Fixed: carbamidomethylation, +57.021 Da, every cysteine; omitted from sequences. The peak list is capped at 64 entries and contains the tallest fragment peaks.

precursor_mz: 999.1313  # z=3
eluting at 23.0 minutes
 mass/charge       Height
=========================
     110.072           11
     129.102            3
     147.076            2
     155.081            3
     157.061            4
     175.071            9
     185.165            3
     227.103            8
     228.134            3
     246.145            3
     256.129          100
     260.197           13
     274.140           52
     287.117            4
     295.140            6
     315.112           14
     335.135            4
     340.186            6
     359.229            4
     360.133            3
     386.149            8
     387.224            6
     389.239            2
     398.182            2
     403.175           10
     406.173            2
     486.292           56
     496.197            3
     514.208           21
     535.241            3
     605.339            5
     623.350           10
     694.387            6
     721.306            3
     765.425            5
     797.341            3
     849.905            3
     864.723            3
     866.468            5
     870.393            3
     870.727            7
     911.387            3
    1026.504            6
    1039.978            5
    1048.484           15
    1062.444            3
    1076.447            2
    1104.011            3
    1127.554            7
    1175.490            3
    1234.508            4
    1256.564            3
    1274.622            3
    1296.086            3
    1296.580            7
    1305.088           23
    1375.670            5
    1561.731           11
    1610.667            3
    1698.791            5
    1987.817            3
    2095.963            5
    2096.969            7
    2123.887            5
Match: SSVLPGCAQPWNHGETFTCTAAHPELK (near certain, 99%)
Modifications: only the fixed ones
Molecular formula: C130H195N37O41S2
Intensity explained: 86%
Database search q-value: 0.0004
Peptide ends: one end was not made by the enzyme
Residues whose order the peaks leave open: G6-Q9, P10-N12, G14-E15, L26-K27
Annotation: 260.20 y2 +LK, 389.24 y3 +E, 486.29 y4 +P, 623.35 y5 +H, 694.39 y6 +A, 765.43 y7 +A, 866.47 y8 +T, 1026.50 y9 +C, 1127.55 y10 +T, 1274.62 y11 +F, 1375.67 y12 +T, 1561.73 y14 +GE, 1698.79 y15 +H, 849.91 y15++, 2095.96 y18 +PWN, 1048.48 y18++, 1256.56 y22++, 1305.09 y23++ +P, 175.07 b2 +SS, 274.14 b3 +V, 387.22 b4 +L, 129.10 y1-H2O, 605.34 y5-H2O, 1039.98 y18-NH3++, 1104.01 y19-NH3++, 1296.09 y23-H2O++, 1296.58 y23-NH3++, 157.06 b2-H2O, 256.13 b3-H2O, 147.08 a2, 246.15 a3, 359.23 a4, 155.08 internal-PG, 227.10 internal-PE, 315.11 internal-PGC, 340.19 internal-PEL, 360.13 internal-CAQ, 386.15 internal-PGCA, 398.18 internal-PWN, 514.21 internal-PGCAQ, 535.24 internal-PWNH, 721.31 internal-PWNHGE, 110.07 immonium H, 2096.97 y18 M+1

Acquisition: organism=Homo sapiens. Experimental condition: material: sputum. Digestion: trypsin. Measured on Q Exactive HF.